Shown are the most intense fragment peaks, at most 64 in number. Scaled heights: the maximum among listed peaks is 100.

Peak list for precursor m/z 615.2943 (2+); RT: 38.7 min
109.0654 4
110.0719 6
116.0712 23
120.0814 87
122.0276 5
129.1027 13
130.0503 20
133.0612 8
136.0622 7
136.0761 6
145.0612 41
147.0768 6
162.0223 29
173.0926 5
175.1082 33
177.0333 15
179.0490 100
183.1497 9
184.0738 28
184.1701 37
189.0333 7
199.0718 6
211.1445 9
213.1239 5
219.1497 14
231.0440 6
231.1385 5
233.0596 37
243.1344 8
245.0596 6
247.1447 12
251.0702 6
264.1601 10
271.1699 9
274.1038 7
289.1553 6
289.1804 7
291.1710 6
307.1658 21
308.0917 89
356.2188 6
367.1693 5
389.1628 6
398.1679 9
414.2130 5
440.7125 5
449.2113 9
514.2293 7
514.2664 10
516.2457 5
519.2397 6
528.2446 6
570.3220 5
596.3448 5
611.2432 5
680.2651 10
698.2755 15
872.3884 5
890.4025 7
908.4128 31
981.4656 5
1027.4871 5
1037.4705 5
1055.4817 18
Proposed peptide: EEHSQSPLFVG - 99%
Formula: C54H80N14O19; Calculated mass: 1228.5724 Da; Precursor error: +1.3 ppm; Intensity explained: 26%; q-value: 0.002; From protein: Alpha-1-antitrypsin 1-5 (Serpina1e, Q00898); Protein positions: 395-405; Organism: Mus musculus; Order not fixed by the main ion series: E1-Q5, V10-G11
Fragment ions: {"imm. H": 110.0719, "imm. F": 120.0814, "y2": 175.1082, "b7-H2O 2+": 389.1628, "b7 2+": 398.1679, "b9-H2O 2+": 519.2397, "b9 2+": 528.2446, "b5": 611.2432, "b6-H2O": 680.2651, "b6": 698.2755, "b8-H2O": 890.4025, "b8": 908.4128, "a9": 1027.4871, "b9-H2O": 1037.4705, "b9": 1055.4817}

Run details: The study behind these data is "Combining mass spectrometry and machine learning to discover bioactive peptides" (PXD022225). The sample was sourced from Mus musculus. Heat-stabilized tissue extracted with 0.5% acetic acid or 6 M urea, 10 kDa MWCO filtration, C8 StageTips, no reduction/alkylation; nano-LC C18 160 min gradient on Q Exactive/QE HF, top6 HCD DDA. Sample details: material: liver; strain: C57BL/KS; genotype: Lepr db/+; health: lean control; time: age 15 weeks. These peptides were analyzed without prior protease digestion. Fragmented by HCD.